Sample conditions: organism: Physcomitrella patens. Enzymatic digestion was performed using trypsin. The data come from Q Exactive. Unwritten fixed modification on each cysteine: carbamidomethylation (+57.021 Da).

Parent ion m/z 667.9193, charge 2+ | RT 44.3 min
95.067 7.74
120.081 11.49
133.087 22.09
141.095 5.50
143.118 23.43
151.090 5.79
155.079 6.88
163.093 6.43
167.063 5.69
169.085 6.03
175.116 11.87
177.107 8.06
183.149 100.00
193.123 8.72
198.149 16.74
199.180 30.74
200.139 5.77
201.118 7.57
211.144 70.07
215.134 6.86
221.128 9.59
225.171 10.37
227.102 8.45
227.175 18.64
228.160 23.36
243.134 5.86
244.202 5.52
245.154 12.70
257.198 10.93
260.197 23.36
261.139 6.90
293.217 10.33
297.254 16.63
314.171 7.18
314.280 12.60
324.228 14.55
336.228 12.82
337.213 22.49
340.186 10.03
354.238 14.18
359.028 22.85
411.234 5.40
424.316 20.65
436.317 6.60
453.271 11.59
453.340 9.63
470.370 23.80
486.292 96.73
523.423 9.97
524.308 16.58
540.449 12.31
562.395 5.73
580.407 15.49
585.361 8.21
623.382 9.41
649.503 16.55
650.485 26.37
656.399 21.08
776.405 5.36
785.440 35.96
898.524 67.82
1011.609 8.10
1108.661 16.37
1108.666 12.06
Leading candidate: LIPIIEAVPELK (low, 50%); or LIPLIEAVPELK (low, 50%)
Leucine and isoleucine cannot be told apart here.
Measured neutral mass: 1333.824 Da
What each peak is under the best match: 199.180 (a(2)) | 227.175 (b(2)) | 260.197 (y(2)) | 314.171 (int IEA) | 324.228 (b(3)) | 340.186 (int PEL) | 453.271 (int PIIE) | 486.292 (y(4)) | 524.308 (int PIIEA) | 585.361 (y(5)) | 656.399 (y(6)) | 785.440 (y(7)) | 898.524 (y(8)) | 1011.609 (y(9)) | 1108.661 (y(10))